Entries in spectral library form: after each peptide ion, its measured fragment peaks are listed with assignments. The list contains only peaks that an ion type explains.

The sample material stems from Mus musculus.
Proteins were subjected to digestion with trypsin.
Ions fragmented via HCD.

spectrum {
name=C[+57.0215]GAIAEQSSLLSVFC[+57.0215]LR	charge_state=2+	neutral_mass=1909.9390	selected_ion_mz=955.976
Mass	intensity	Ion
101.071	310	imm. Q
120.081	552	imm. F
175.119	233	y1
218.060	237	b2
242.150	369	int GAI
289.097	999	b3
595.303	236	y4
781.401	319	y6
894.486	214	y7
1094.603	279	y9
1181.636	438	y10
1309.687	381	y11
1438.736	330	y12
1509.779	587	y13
}
Est. probability: 99%

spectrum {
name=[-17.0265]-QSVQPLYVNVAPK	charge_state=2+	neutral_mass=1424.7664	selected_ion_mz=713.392
Mass	intensity	Ion
101.071	354	imm. Q
129.103	199	y1-H2O
136.076	126	imm. Y
147.113	125	y1
214.119	139	int VN
226.155	112	y2-H2O
228.135	361	int VQ
244.166	862	y2
270.144	117	a3
280.129	398	b3-H2O
298.140	388	b3
305.683	167	y6-NH3²⁺
313.188	110	int VNV
315.166	325	int SVQ
315.203	215	y3
374.208	190	int PLY
426.199	197	b4
627.382	478	y6
686.386	393	int PLYVNV
790.448	217	y7
903.525	167	y8
1000.584	999	y9
}
Est. probability: 99%

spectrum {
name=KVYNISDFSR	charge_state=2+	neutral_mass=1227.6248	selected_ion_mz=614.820
Mass	intensity	Ion
101.108	31	a1
136.076	115	imm. Y
175.119	128	y1
200.176	38	a2
210.160	40	b2-H2O
228.171	45	b2
278.114	40	int YN
373.222	34	b3-H2O
409.220	291	y3
524.244	40	y4
611.278	328	y5
724.358	191	y6
838.402	274	y7
984.447	40	y8-NH3
1001.469	999	y8
1100.540	296	y9
}
Est. probability: 99%

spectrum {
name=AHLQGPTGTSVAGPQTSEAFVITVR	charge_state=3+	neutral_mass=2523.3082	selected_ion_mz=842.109
Mass	intensity	Ion
101.071	139	imm. Q
175.119	284	y1
209.103	294	b2
226.119	448	int PQ
283.140	202	int QGP
309.156	120	int PQT-H2O
322.186	225	b3
327.166	153	int PQT
375.235	318	y3
450.245	213	b4
488.319	361	y4
507.266	152	b5
587.387	274	y5
665.361	132	y12-H2O²⁺
665.855	169	y12-NH3²⁺
674.367	212	y12²⁺
705.368	124	b7
734.454	519	y6
805.493	487	y7
863.436	183	b9
932.458	282	b10-H2O
934.538	447	y8
950.470	207	b10
1021.568	999	y9
1031.526	213	b11-H2O
1049.536	250	b11
1120.573	543	b12
1122.615	995	y10
1177.591	459	b13
1250.674	163	y11
1347.730	348	y12
1404.746	539	y13
1475.781	189	y14
}
Est. probability: 99%